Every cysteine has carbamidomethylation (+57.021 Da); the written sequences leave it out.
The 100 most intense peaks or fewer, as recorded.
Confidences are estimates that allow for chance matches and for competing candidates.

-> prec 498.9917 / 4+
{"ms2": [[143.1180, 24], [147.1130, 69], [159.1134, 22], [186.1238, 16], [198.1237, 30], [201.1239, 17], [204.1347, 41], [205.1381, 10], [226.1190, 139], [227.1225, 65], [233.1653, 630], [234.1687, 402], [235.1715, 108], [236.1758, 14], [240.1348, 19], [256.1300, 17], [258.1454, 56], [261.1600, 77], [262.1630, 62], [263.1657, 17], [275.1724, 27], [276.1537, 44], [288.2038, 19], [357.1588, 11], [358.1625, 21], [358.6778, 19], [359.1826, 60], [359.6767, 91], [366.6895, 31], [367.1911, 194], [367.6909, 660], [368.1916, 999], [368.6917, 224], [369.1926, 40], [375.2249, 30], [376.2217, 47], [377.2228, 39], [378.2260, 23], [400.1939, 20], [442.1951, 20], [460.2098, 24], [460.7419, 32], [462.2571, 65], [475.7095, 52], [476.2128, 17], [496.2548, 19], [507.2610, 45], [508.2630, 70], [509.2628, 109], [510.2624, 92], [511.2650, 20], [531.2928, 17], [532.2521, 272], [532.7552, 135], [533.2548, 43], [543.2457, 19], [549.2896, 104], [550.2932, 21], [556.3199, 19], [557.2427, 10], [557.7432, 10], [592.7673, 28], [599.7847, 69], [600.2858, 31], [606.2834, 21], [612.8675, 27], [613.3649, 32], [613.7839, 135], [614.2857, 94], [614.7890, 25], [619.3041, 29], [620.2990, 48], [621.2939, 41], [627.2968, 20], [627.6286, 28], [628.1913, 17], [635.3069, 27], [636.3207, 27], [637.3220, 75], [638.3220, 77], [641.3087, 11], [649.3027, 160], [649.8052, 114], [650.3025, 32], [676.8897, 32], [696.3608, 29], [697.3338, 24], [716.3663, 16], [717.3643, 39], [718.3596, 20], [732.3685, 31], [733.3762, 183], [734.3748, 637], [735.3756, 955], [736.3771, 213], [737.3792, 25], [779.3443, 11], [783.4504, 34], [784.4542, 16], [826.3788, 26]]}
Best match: IYRYQSHDYAFSSVEK
Estimated probability: 0.90
Mods: none
Chemical formula: C91H129N23O28
Theoretical neutral mass: 1991.9377 Da
Error: -0.0 ppm
Share of listed intensity explained: 16%
Cleavages seen: 9 of 15
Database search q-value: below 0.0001
Protein match: Prenylcysteine oxidase 1 (Pcyox1, Q9CQF9)
Position in protein: 166-181
Taxon: Mus musculus
Stretches of unproven order: Y2-D8
What each peak is:
  147.1130 y1+
  258.1454 y2-H2O+
  276.1537 y2+
  375.2249 y3+
  462.2571 y4+
  532.2521 b8++
  532.7552 b8++ M+1
  533.2548 b8++ M+2
  549.2896 y5+
  550.2932 y5+ M+1
  613.7839 b9++
  614.2857 b9++ M+1
  614.7890 b9++ M+2
  627.2968 y15+++
  627.6286 y15+++ M+1
  649.3027 b10++
  649.8052 b10++ M+1
  650.3025 b10++ M+2
  696.3608 y6+

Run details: The sample analysed here came from Mus musculus. Recorded for this sample: material: primary hepatocytes; genotype: liver-specific Cluh knockout. Enzymatic digestion was performed using trypsin. Instrument: Q Exactive, HCD.